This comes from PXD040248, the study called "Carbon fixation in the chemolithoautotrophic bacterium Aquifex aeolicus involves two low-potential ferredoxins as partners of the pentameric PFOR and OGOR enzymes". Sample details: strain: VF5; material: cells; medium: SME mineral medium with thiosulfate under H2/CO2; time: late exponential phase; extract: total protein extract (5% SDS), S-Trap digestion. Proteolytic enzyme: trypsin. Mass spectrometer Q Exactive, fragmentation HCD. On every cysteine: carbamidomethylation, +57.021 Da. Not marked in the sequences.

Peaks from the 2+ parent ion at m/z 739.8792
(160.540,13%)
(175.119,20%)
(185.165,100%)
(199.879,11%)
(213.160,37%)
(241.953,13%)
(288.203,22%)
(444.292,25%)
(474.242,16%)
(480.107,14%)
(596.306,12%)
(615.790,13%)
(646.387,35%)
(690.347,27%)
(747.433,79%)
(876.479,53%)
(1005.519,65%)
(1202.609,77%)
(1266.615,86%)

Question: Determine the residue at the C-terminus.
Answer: Arginine (R)

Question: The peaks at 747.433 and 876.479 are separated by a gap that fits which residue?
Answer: gap=129.046; residue=glutamate (E); residue mass=129.043

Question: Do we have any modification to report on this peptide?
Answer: Yes, specifically oxidation on M5.

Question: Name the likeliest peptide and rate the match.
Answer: VLGGM[Oxidation]EETTTGVIR (near certain, 99%)

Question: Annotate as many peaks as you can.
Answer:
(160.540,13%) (unassigned)
(175.119,20%) (y1)
(185.165,100%) (a2)
(199.879,11%) (unassigned)
(213.160,37%) (b2)
(241.953,13%) (unassigned)
(288.203,22%) (y2)
(444.292,25%) (y4)
(474.242,16%) (b5)
(480.107,14%) (unassigned)
(596.306,12%) (unassigned)
(615.790,13%) (unassigned)
(646.387,35%) (y6)
(690.347,27%) (y13^2)
(747.433,79%) (y7)
(876.479,53%) (y8)
(1005.519,65%) (y9)
(1202.609,77%) (y12-CH4SO)
(1266.615,86%) (y12)

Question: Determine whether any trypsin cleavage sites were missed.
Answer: No site was missed.

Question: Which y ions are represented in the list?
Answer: y1, y2, y4, y6, y7, y8, y9, y12 and y13.

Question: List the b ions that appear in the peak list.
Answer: b2 and b5.

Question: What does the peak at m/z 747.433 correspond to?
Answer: The peak at m/z 747.433 is assigned to y7, which represents the last 7 residues (TTTGVIR), charge 1+.